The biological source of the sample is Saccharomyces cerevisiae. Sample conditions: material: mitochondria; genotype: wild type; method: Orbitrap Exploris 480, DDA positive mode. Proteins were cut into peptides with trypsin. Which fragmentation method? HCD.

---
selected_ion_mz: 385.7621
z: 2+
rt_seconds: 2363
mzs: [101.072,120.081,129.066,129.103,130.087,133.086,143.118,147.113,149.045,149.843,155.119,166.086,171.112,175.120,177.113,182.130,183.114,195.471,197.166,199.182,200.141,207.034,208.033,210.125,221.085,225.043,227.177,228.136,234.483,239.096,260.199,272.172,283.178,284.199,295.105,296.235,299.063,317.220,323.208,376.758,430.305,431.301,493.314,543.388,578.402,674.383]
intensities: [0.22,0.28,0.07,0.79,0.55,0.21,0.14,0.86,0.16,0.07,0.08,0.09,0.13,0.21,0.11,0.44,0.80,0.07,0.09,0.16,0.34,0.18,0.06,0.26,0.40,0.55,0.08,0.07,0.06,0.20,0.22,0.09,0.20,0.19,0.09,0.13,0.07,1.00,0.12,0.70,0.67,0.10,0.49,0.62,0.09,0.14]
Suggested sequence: QVLLGLK
ID confidence: fairly confident
Precursor error: +4.5 ppm | Intensity explained: 60% | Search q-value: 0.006 | Protein match: Sorting assembly machinery 35 kDa subunit (SAM35, P14693) | Protein's organism: Saccharomyces cerevisiae | Measured neutral mass: 769.510 Da | Residues whose order the peaks leave open: Q1-V2
Peaks accounted for: a1 at 101.07 | y1-18 at 129.10 | y1-17 at 130.09 | int LG-28 at 143.12 | y1 at 147.11 | int LG at 171.11 | int LL-28 at 199.18 | a2 at 200.14 | b2-18 at 210.13 | int LL at 227.18 | b2 at 228.14 | y2 at 260.20 | int LLG at 284.20 | y3 at 317.22 | b3-18 at 323.21 | p-18(2+) at 376.76 | y4 at 430.31 | b5-18 at 493.31 | y5 at 543.39